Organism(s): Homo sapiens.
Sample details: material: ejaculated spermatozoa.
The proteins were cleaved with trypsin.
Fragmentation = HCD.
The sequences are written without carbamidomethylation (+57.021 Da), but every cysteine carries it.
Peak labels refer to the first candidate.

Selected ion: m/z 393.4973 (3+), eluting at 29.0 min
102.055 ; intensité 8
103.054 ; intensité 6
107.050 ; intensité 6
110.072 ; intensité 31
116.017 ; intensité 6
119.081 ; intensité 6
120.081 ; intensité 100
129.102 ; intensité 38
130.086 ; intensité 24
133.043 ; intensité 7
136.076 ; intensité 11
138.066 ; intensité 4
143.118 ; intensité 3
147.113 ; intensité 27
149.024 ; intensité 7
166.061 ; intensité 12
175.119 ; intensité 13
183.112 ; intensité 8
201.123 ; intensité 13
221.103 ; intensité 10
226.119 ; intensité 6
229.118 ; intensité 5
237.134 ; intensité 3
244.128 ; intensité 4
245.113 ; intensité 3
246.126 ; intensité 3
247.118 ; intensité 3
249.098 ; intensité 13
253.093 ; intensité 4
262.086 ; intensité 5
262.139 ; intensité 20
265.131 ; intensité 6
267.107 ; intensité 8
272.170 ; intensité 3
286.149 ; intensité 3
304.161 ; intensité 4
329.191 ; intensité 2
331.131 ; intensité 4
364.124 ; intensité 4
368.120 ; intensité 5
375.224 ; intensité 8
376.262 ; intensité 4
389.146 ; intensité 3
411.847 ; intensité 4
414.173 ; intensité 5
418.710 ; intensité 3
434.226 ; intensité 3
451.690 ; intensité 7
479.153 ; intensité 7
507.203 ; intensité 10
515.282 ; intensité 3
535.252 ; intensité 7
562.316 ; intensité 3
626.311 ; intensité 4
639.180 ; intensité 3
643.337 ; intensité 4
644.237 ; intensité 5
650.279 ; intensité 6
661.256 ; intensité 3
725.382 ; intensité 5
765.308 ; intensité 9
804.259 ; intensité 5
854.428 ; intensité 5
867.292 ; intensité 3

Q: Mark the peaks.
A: 102.06 Imm-E, 110.07 Imm-H, 120.08 Imm-F, 129.10 y1-18, 130.09 y1-17, 133.04 Imm-C(cam), 147.11 y1, 201.12 internal LD-28, 229.12 internal LD, 244.13 y2-18, 245.11 y2-17, 249.10 internal EH-18, 253.09 internal HN(deam), 262.14 y2, 267.11 internal EH, 368.12 internal HN(deam)D, 375.22 y3, 389.15 internal DCL, 414.17 b3, 451.69 y7^2, 507.20 y8-18^2, 535.25 y4, 644.24 b5, 650.28 y5, 765.31 y6, 804.26 b6

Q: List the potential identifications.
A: FEHN(deam)DCLDK
Reliability: firm, 99%

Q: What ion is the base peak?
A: m/z 120.081 represents Imm-F, namely the immonium ion of phenylalanine.

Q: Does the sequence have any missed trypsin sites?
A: Zero missed sites.